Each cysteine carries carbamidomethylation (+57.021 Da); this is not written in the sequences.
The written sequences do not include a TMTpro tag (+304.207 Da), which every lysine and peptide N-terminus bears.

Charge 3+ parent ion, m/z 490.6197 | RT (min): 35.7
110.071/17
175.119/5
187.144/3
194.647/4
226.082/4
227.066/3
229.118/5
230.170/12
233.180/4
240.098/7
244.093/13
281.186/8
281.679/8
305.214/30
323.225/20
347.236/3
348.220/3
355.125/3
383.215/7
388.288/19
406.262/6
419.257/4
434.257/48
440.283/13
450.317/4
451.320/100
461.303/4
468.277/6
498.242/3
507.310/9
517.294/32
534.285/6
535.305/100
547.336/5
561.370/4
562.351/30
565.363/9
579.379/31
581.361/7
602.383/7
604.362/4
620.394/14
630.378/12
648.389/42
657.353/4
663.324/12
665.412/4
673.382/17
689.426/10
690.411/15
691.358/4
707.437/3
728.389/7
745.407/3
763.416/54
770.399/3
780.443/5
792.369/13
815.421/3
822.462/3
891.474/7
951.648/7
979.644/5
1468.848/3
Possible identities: {"ETLDQQK": 0.99}
Calculated mass: 1468.8383 Da | Precursor error: -0.7 ppm | Explained intensity: 68% | From protein: Coatomer subunit alpha (Copa, G3V6T1) | Species: Rattus norvegicus | Observed mass: 1468.837 Da
Peak identities: 451.32 is y1, 579.38 is y2, 707.44 is y3, 822.46 is y4, 468.28 is y5++, 434.26 is b1, 535.31 is b2, 648.39 is b3, 763.42 is b4, 891.47 is b5, 561.37 is y2-H2O, 562.35 is y2-NH3, 281.68 is y2-NH3++, 689.43 is y3-H2O, 690.41 is y3-NH3, 517.29 is b2-H2O, 630.38 is b3-H2O, 745.41 is b4-H2O, 406.26 is a1, 507.31 is a2, 620.39 is a3, 229.12 is internal LD, 244.09 is internal DQ, 305.21 is tag ion

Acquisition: Organism of origin: Rattus norvegicus. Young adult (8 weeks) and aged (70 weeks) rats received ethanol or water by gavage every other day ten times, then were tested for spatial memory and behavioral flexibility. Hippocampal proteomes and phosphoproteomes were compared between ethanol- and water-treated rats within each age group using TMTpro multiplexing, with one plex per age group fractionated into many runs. Proteolytic enzyme: trypsin. Measured on Q Exactive HF.